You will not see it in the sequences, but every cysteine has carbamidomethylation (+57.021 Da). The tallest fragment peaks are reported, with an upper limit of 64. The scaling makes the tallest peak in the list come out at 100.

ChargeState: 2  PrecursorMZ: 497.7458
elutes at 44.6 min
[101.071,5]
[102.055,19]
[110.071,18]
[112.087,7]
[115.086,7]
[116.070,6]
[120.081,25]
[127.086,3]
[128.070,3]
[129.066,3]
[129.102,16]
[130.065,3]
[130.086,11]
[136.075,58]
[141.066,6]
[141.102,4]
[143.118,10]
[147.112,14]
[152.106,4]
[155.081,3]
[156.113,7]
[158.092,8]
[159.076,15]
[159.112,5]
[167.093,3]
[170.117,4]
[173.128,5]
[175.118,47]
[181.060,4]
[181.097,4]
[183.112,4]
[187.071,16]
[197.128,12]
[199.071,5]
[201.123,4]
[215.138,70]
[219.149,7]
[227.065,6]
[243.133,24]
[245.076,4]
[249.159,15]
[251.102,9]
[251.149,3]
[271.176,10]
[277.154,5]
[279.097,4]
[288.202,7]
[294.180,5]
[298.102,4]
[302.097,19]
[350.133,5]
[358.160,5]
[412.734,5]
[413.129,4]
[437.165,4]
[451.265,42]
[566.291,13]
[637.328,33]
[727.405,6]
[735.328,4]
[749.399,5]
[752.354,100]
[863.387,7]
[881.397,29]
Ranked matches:
1) LEDADYIR, 0.99
PTMs: none; Theoretical neutral mass: 993.4767 Da; Cleavages seen: 7 of 7; Organism: Brugia malayi; Observed mass: 993.477 Da; Residues whose order the peaks leave open: none
Annotated peaks:
102.055  E immonium
112.087  R-NH3 immonium
136.075  Y immonium
158.092  y1-NH3
159.076  int. DA-CO
175.118  y1
187.071  int. DA
215.138  a2
227.065  int. ED-H2O
243.133  b2
245.076  int. ED
249.159  int. YI-CO
251.102  int. DY-CO
271.176  y2-NH3
277.154  int. YI
279.097  int. DY
288.202  y2
302.097  int. DAD
350.133  int. ADY
358.160  b3
451.265  y3
566.291  y4
637.328  y5
735.328  y6-NH3
752.354  y6
863.387  y7-H2O
881.397  y7

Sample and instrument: Organism: Brugia malayi. enzyme=trypsin. Spectra were acquired by HCD fragmentation; the instrument was Q Exactive.